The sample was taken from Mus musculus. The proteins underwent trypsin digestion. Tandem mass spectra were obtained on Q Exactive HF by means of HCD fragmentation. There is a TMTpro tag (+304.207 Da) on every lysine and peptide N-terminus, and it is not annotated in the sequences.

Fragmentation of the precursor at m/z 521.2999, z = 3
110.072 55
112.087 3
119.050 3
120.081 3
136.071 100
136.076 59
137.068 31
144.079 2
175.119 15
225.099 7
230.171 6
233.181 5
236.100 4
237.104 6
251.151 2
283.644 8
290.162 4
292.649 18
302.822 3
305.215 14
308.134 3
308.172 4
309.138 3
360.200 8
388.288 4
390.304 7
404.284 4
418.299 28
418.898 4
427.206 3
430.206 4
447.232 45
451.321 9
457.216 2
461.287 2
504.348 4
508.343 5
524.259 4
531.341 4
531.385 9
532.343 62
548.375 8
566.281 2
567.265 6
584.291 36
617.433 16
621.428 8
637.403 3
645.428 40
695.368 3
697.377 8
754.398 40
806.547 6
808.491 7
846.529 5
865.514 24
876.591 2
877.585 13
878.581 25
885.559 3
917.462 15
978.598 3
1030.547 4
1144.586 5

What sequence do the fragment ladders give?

The uncharged mass of the precursor at m/z 521.2999 (3+) is 1560.878 Da.

y series from the C-terminal end, starting value H2O + H+ (19.018):
y1 175.119: +156.101 = R
y3 360.200: +185.081 = a gap consistent with A + N, or G + Q
y4 447.232: +87.032 = S
y5 584.291: +137.059 = H
y6 697.377: +113.086 = L/I
y7 754.398: +57.021 = G
y8 917.462: +163.064 = Y
y9 1030.547: +113.085 = L/I
y10 1144.586: +114.039 = N
The gap from the last y ion to the whole peptide (MH+) is 417.30, which corresponds to L/I with the terminal +304.21

Starting from a proton (1.007), the b series reads from the N-terminus:
b1 418.299: +417.292 = L/I with the terminal +304.21
b2 532.343: +114.044 = N
b3 645.428: +113.085 = L/I
b4 808.491: +163.063 = Y
b5 865.514: +57.023 = G
b6 978.598: +113.084 = L/I

Sequence with mass gaps: LNLYGLHS<185.081>R. L stands for leucine or isoleucine, which have the same mass.

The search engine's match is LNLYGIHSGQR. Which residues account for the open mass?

GQ weighs 185.080, for the gap of 185.081.
Calculated mass 1560.870 Da; observed 1560.878 Da.

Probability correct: 99%
Identified fragments: 110.072 = imm H, 112.087 = imm R-NH3, 136.076 = imm Y, 175.119 = y1, 225.099 = HS internal, 251.151 = IH internal, 283.644 = y5-H2O(2+), 292.649 = y5(2+), 305.215 = cleaved tag, 308.172 = GIH internal, 360.200 = y3, 390.304 = a1, 418.299 = b1, 430.206 = y4-NH3, 447.232 = y4, 504.348 = a2, 532.343 = b2, 566.281 = y5-H2O, 567.265 = y5-NH3, 584.291 = y5, 617.433 = a3, 645.428 = b3, 697.377 = y6, 754.398 = y7, 808.491 = b4, 865.514 = b5, 917.462 = y8, 978.598 = b6, 1030.547 = y9, 1144.586 = y10